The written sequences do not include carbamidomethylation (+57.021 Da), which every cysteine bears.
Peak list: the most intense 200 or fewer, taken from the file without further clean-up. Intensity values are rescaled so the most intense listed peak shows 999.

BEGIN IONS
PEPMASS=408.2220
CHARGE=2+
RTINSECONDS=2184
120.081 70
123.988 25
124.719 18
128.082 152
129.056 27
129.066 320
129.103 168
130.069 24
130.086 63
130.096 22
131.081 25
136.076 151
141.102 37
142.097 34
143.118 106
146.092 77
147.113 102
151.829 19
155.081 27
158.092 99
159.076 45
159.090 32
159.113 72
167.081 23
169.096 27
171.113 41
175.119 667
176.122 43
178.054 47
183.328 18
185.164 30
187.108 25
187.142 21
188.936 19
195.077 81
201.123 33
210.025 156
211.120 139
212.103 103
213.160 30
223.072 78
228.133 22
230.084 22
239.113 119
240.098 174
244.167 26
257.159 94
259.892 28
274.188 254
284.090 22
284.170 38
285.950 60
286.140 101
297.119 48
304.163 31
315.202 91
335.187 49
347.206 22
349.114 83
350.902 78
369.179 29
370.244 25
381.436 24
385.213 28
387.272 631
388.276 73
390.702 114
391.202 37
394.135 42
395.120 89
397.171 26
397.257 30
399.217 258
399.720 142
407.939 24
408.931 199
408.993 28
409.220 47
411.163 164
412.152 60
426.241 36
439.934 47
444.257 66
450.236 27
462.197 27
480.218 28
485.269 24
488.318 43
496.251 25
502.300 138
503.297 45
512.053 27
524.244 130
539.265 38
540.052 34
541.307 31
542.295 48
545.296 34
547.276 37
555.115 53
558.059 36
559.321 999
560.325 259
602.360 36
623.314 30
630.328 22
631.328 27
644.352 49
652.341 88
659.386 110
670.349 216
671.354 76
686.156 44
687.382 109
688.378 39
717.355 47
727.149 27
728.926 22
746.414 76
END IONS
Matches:
1) QQGDLVR: 99%
Calculated monoisotopic mass: 814.4297 Da
Intensity explained: 51%
Bonds covered: 6 of 6
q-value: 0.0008
Protein match: Glycine--tRNA ligase (GARS1, P41250)
Protein's organism: Homo sapiens
Precursor neutral mass: 814.429 Da
Order not fixed by the main ion series: none
Ions assigned: 158.09 y1-17, 175.12 y1, 176.12 y1 13C, 185.16 int(LV-28), 213.16 int(LV), 239.11 b2-18, 240.10 b2-17, 257.16 y2-17, 274.19 y2, 286.14 int(GDL), 297.12 b3-17, 335.19 y6-18^2+, 370.24 y3-17, 387.27 y3, 388.28 y3 13C, 399.22 precursor-18^2+, 399.72 precursor-18^2+ 13C, 411.16 b4-18, 485.27 y4-17, 502.30 y4, 524.24 b5-18, 541.31 y5-18, 542.30 y5-17, 559.32 y5, 560.33 y5 13C, 623.31 b6-18, 670.35 y6-17, 671.35 y6-17 13C, 687.38 y6

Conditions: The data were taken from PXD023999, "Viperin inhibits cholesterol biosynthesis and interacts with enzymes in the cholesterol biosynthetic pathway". In terms of species, the sample is from Homo sapiens. Experimental condition: strain: HEK293T; material: cells; genotype: 3x-FLAG empty vector; treatment: anti-FLAG pull-down; extract: anti-FLAG immunoprecipitation. Cleavage enzyme: trypsin. Instrument and fragmentation method: Orbitrap Fusion, HCD.